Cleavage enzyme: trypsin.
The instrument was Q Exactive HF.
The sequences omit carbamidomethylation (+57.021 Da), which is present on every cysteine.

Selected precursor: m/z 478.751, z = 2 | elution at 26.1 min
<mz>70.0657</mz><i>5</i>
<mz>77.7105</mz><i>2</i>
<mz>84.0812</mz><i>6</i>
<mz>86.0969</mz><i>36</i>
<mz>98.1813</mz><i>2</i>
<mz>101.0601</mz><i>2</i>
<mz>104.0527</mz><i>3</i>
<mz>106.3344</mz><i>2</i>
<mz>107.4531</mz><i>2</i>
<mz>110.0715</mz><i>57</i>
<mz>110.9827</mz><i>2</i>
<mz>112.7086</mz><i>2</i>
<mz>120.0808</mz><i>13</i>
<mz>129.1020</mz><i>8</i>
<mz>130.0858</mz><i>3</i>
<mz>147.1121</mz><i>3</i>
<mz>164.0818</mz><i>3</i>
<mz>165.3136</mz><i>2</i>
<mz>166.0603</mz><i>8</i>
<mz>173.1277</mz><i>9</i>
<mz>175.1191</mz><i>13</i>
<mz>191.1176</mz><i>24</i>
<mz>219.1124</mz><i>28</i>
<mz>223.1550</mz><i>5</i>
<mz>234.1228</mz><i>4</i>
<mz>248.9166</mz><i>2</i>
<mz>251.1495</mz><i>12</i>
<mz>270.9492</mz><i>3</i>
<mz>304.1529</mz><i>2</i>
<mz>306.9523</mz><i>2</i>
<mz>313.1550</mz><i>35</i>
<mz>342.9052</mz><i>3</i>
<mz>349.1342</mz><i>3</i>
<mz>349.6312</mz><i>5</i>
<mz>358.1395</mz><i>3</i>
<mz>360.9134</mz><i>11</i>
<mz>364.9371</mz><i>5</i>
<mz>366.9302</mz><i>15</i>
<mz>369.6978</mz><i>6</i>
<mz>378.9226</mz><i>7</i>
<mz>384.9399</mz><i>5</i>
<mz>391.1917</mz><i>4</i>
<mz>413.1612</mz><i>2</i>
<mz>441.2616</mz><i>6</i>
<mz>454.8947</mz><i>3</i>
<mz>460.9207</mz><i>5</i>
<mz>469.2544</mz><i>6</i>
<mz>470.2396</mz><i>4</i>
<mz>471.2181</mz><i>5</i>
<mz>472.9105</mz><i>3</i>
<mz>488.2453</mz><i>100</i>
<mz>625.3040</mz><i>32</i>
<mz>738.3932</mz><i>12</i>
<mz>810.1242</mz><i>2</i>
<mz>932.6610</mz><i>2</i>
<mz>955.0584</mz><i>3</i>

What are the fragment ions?
m/z 70.0657: imm(P)
m/z 86.0969: imm(L/I)
m/z 110.0715: imm(H)
m/z 120.0808: imm(F)
m/z 175.1191: y1
m/z 191.1176: a2
m/z 219.1124: b2
m/z 223.1550: int IH-CO
m/z 251.1495: int IH
m/z 304.1529: y5-H2O++
m/z 313.1550: y5++
m/z 369.6978: y6++
m/z 391.1917: y3
m/z 441.2616: a4
m/z 469.2544: b4
m/z 470.2396: parent-NH3++
m/z 471.2181: y4-NH3
m/z 488.2453: y4
m/z 625.3040: y5
m/z 738.3932: y6

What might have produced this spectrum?
AFIHPSER
Posterior probability: 99%